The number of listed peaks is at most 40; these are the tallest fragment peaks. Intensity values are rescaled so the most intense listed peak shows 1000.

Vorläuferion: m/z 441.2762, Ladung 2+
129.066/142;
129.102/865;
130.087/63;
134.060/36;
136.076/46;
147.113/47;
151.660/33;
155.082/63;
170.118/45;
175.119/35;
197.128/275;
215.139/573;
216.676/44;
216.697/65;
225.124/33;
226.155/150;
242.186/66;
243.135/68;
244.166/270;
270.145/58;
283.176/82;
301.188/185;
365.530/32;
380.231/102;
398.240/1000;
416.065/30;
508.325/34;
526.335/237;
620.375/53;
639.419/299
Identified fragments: {"398.240": "y4", "129.102": "y1-H2O", "215.139": "a2", "639.419": "y6", "244.166": "y2", "526.335": "y5", "301.188": "y3", "226.155": "y2-H2O", "380.231": "y4-H2O", "283.176": "y3-H2O", "243.135": "b2", "242.186": "int IK", "130.087": "y1-NH3", "155.082": "int PG", "620.375": "b6-H2O", "147.113": "y1", "225.124": "b2-H2O"}
Assignment: EIIKPGPK, 0.50 / EILKPGPK, 0.50
Observed mass: 880.538 Da

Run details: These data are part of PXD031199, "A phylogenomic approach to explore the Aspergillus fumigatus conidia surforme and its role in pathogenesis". The sample: material: conidial surface peptides (trypsin shaving); medium: potato dextrose agar. Cleaved with trypsin. MS instrument: Q Exactive HF.